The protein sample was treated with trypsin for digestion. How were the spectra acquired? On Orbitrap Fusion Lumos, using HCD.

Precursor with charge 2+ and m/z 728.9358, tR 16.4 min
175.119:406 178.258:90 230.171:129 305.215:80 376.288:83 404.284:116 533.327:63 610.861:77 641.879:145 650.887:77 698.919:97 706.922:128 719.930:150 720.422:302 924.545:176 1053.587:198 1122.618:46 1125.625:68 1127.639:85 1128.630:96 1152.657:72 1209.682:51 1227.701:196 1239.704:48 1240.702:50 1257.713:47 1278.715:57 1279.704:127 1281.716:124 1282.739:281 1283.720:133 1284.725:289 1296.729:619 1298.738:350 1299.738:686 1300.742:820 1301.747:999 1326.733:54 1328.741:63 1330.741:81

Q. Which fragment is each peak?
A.
y1	175.12
tag ion	305.22
a1	376.29
b1	404.28
b2	533.33
b6(2+)	641.88
p-H2O(2+)	719.93
p-NH3(2+)	720.42
y5	924.55
y6	1053.59

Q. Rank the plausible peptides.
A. [TMTpro]-VETTK[TMTpro]DR
Posterior probability: 95%

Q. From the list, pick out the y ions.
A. y1, y5 and y6.

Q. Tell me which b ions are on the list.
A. b1, b2 and b6.